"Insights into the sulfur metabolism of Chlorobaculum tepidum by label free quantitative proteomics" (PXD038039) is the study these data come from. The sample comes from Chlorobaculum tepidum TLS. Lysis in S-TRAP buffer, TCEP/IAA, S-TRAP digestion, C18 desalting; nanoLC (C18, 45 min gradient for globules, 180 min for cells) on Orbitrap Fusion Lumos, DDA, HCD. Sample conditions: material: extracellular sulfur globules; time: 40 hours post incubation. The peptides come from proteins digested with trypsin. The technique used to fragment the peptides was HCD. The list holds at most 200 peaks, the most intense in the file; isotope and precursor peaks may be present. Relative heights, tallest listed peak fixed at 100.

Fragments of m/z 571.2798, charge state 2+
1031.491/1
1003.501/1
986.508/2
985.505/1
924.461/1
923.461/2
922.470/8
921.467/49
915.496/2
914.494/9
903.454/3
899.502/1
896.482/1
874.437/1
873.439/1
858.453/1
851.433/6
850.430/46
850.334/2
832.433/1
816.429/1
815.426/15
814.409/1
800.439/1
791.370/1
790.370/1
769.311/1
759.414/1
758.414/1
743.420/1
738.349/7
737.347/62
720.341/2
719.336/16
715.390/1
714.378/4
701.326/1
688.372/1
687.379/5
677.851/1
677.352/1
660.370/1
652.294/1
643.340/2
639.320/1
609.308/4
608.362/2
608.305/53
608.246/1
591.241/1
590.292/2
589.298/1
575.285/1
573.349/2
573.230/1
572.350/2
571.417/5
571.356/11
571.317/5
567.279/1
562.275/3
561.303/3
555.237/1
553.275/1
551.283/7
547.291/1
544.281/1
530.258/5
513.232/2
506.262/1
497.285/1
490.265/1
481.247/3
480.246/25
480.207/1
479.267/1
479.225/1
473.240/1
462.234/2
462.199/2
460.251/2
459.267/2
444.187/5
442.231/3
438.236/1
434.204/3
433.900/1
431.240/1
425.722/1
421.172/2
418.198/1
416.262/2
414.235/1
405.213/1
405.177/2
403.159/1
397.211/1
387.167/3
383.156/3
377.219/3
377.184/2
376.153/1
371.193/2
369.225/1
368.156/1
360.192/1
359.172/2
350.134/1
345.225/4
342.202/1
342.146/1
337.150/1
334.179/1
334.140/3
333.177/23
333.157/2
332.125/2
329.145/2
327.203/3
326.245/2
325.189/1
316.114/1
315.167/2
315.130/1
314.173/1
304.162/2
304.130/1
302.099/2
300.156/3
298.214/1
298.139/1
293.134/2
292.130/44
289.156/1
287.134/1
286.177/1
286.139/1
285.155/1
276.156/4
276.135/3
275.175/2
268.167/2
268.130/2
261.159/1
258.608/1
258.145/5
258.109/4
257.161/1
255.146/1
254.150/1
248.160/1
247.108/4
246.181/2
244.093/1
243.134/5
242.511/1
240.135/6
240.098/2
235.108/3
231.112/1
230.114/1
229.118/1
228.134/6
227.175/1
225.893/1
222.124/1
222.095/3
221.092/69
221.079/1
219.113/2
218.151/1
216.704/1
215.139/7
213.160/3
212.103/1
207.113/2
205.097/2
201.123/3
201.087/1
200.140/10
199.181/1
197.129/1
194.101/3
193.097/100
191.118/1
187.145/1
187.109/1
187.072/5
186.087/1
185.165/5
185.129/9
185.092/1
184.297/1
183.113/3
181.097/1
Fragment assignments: [(193.097, "a2"), (221.092, "b2"), (737.347, "y7"), (608.305, "y6"), (921.467, "y9"), (850.430, "y8"), (292.130, "b3"), (480.246, "y4"), (333.177, "y3"), (719.336, "y7-H2O"), (185.129, "int. AL"), (922.470, "y9 iso1"), (551.283, "y5"), (738.349, "y7 iso1"), (215.139, "int. LE-CO"), (851.433, "y8 iso1"), (243.134, "int. LE"), (258.145, "y2-H2O"), (187.072, "int. EG"), (609.308, "y6 iso1"), (258.109, "int. EGA"), (276.156, "y2"), (222.095, "b2 iso1"), (562.275, "precursor-H2O²⁺"), (334.140, "int. FGE"), (235.108, "int. YA"), (903.454, "y9-H2O"), (194.101, "a2 iso1"), (276.135, "int. GAF"), (481.247, "y4 iso1"), (300.156, "int. LEG"), (377.219, "a4"), (371.193, "int. ALEG"), (720.341, "y7-H2O iso1"), (333.157, "int. GAFG"), (405.177, "int. EGAF"), (205.097, "int. FG"), (207.113, "int. YA-CO"), (219.113, "int. AF"), (315.167, "y3-H2O"), (590.292, "y6-H2O"), (293.134, "b3 iso1"), (240.098, "int. EGA-H2O"), (462.234, "y4-H2O"), (334.179, "y3 iso1"), (405.213, "b4"), (791.370, "b8-H2O"), (191.118, "int. AF-CO"), (314.173, "int. ALE"), (425.722, "y8²⁺")]
Suggested sequence: GYALEGAFGEK
How sure: secure
Alternatives: none found
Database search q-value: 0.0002
Protein's organism: Chlorobaculum tepidum
Precursor neutral mass: 1140.545 Da
Order not shown by the fragments: G1-Y2, E10-K11